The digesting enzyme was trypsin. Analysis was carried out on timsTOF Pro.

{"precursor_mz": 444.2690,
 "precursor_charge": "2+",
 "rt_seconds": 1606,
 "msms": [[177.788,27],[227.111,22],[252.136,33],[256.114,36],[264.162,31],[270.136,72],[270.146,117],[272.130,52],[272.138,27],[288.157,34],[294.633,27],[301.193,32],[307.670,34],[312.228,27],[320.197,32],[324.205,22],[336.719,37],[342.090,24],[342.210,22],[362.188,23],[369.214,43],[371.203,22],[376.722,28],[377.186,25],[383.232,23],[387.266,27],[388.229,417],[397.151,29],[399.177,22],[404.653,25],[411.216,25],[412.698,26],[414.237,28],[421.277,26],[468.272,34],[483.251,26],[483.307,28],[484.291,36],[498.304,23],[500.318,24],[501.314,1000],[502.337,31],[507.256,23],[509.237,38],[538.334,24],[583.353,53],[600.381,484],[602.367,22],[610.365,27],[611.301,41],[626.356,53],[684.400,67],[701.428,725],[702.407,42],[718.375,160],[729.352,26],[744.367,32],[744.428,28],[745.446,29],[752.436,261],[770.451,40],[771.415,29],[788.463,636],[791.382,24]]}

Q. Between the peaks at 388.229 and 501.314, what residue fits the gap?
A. The separation is 113.085, consistent with leucine or isoleucine (L/I) at residue mass 113.084.

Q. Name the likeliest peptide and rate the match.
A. VSTVLVNR
Probability correct: 0.99

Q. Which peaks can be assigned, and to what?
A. y4 = 501.314; y6 = 701.428; y7 = 788.463; y5 = 600.381; y3 = 388.229; b3-H2O = 270.146; y6-NH3 = 684.400; y5-NH3 = 583.353; b4-H2O = 369.214; y7-H2O = 770.451; y4-NH3 = 484.291; b3 = 288.157; y4-H2O = 483.307; y2-NH3 = 272.138; int(VLV) = 312.228; b5 = 500.318; y6-H2O^2 = 342.210; y3-NH3 = 371.203

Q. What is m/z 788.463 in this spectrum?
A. You are looking at y7 at m/z 788.463, which corresponds to the last 7 residues (STVLVNR), charge 1+.

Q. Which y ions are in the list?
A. y3, y4, y5, y6 and y7.

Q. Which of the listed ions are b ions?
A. b3 and b5.